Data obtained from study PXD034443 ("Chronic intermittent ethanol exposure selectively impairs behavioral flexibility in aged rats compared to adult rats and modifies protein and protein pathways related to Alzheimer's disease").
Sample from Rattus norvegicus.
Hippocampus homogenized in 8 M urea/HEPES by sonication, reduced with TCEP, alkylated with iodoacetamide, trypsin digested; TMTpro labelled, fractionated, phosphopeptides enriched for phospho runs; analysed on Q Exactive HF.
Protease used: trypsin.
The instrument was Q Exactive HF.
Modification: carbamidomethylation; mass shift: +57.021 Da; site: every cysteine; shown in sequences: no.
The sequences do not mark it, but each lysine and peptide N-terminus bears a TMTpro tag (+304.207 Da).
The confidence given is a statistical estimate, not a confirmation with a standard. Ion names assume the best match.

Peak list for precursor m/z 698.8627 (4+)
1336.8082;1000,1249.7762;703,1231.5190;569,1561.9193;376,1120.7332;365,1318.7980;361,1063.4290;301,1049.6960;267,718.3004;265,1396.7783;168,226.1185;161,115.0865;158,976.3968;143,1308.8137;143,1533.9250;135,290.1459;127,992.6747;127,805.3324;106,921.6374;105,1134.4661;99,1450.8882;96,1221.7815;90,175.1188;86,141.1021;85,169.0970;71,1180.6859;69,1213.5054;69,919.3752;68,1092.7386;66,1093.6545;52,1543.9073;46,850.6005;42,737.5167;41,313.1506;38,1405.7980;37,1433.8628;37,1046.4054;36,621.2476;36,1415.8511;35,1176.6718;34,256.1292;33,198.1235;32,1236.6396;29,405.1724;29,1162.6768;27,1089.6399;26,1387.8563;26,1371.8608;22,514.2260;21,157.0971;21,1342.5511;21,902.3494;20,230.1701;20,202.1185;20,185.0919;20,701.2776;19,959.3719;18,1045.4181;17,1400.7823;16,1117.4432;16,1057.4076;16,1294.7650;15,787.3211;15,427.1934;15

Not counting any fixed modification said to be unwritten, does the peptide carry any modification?
No, none to report.

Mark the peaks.
141.1021 -> int. PA-CO, 157.0971 -> int. SP-CO, 169.0970 -> int. PA, 175.1188 -> y1, 185.0919 -> int. SP, 198.1235 -> int. PQ-CO, 226.1185 -> int. PQ, 256.1292 -> int. PAS, 290.1459 -> y2, 313.1506 -> int. SPQ, 405.1724 -> y3, 427.1934 -> int. PASGN, 514.2260 -> int. PASGNS, 621.2476 -> y5, 701.2776 -> y6-NH3, 718.3004 -> y6, 737.5167 -> b1, 787.3211 -> y7-H2O, 805.3324 -> y7, 850.6005 -> b2, 902.3494 -> y8-NH3, 919.3752 -> y8, 921.6374 -> b3, 959.3719 -> y9-NH3, 976.3968 -> y9, 992.6747 -> b4, 1045.4181 -> y10-H2O, 1046.4054 -> y10-NH3, 1049.6960 -> b5, 1063.4290 -> y10, 1092.7386 -> a6, 1117.4432 -> y11-NH3, 1120.7332 -> b6, 1134.4661 -> y11, 1213.5054 -> y12-H2O, 1221.7815 -> a7, 1231.5190 -> y12, 1249.7762 -> b7, 1308.8137 -> a8, 1318.7980 -> b8-H2O, 1336.8082 -> b8, 1342.5511 -> y13-NH3, 1415.8511 -> b9-H2O, 1433.8628 -> b9, 1533.9250 -> a10, 1543.9073 -> b10-H2O, 1561.9193 -> b10

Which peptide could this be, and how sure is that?
* KLAAGAESPQPASGNSPSEDDR, 99%

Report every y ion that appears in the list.
y1, y2, y3, y5, y6, y7, y8, y9, y10, y11 and y12.

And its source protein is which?
Protein kinase C epsilon type (Prkce, P09216), residues 322 to 343.

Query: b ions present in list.
b1, b2, b3, b4, b5, b6, b7, b8, b9 and b10.